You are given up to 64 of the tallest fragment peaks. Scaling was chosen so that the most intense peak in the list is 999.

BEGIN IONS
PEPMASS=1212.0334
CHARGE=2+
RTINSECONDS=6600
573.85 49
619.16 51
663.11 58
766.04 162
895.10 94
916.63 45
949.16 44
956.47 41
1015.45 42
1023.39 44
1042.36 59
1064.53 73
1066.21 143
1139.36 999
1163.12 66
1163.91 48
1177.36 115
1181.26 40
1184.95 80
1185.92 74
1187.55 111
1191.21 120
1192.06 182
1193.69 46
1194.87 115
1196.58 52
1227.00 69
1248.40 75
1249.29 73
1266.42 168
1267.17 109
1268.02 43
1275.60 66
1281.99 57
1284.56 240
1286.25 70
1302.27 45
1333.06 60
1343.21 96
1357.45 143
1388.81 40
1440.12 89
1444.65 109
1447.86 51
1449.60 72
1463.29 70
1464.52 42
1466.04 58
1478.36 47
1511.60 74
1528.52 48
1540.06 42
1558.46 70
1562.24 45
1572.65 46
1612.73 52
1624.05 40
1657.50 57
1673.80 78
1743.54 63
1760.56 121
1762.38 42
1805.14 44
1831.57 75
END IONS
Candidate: DVYTIASDNSFAPFEFQNDDK, 99%
Chemical formula: C108H151N25O39
Calculated mass: 2422.0601 Da
Mass error: -3.2 ppm
Matched intensity: 48%
Cleavages seen: 11 of 20
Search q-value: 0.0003
Neutral mass: 2422.052 Da
Residues whose order the peaks leave open: D1-Y3, T4-I5, S7-D8, F11-A12, Q17-K21
Matched peaks: 619.16 is y5, 663.11 is b6, 766.04 is y6, 895.10 is y7, 1023.39 is y18^2, 1042.36 is y8, 1066.21 is b10, 1139.36 is y9, 1266.42 is b12-H2O, 1284.56 is b12, 1357.45 is y11, 1444.65 is y12, 1511.60 is b14-NH3, 1528.52 is b14, 1558.46 is y13, 1657.50 is b15, 1743.54 is y15-NH3, 1760.56 is y15, 1831.57 is y16

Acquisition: The peptides result from digestion with trypsin. Note that the data were acquired on Orbitrap Fusion Lumos with CID fragmentation. Low-resolution MS/MS; allow 0.5 m/z on fragment masses.